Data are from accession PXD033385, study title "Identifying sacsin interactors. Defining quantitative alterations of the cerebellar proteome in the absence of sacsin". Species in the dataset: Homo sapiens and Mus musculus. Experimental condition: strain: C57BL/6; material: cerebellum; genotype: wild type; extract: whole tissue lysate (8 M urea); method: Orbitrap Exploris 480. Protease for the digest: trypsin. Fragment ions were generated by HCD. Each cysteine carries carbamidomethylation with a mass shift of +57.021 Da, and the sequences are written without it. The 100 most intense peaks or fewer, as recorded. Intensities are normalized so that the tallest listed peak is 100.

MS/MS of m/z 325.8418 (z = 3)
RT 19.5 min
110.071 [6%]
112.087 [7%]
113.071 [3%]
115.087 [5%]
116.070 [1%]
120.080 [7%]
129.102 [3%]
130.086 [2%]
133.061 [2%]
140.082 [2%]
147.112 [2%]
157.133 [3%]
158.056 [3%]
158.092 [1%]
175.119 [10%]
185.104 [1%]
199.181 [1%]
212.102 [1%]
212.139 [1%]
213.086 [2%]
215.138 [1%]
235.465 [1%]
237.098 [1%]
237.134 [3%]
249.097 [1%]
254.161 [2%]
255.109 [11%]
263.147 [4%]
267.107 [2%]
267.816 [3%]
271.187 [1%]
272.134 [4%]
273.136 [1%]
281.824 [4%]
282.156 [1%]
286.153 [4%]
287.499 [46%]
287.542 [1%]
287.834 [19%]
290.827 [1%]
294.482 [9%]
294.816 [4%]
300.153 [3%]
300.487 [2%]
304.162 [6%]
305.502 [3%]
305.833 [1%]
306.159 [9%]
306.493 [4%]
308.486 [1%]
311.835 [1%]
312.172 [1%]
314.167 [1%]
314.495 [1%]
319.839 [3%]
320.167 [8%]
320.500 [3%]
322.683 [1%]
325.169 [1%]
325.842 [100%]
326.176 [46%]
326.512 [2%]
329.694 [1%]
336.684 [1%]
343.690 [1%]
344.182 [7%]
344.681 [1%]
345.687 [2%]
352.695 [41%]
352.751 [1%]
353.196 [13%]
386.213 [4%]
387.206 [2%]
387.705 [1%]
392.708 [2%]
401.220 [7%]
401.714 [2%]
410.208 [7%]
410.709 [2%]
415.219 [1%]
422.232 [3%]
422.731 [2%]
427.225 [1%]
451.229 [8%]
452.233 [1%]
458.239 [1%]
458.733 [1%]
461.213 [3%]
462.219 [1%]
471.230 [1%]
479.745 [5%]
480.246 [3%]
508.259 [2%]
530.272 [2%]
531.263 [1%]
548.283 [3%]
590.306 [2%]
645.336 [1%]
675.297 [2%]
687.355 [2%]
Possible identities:
1) RDRPFER: 0.99
Formula: C41H66N16O12 | Precursor mass error: -1.1 ppm | Explained intensity: 59% | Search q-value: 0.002 | Cleavage: one end was not made by the enzyme | Residues the ladder does not order: none
Interpreted peaks:
imm R-NH3: 112.09
imm F: 120.08
y1-NH3: 158.09
y1: 175.12
y5^3+: 235.47
RP internal: 254.16
b2-NH3: 255.11
b4^2+: 263.15
b2: 272.13
b2 isotope: 273.14
y2-H2O: 286.15
y2: 304.16
p-H2O^3+: 319.84
p-NH3^3+: 320.17
p-NH3^3+ isotope: 320.50
p^3+: 325.84
p^3+ isotope: 326.18
p^3+ 2nd isotope: 326.51
b5^2+: 336.68
y5-H2O^2+: 343.69
y5-NH3^2+: 344.18
y5-NH3^2+ isotope: 344.68
y5^2+: 352.70
y5^2+ isotope: 353.20
y6^2+: 410.21
y6^2+ isotope: 410.71
y3: 451.23
y3 isotope: 452.23
b4-NH3: 508.26
y4-H2O: 530.27
y4-NH3: 531.26
y4: 548.28
y5-NH3: 687.36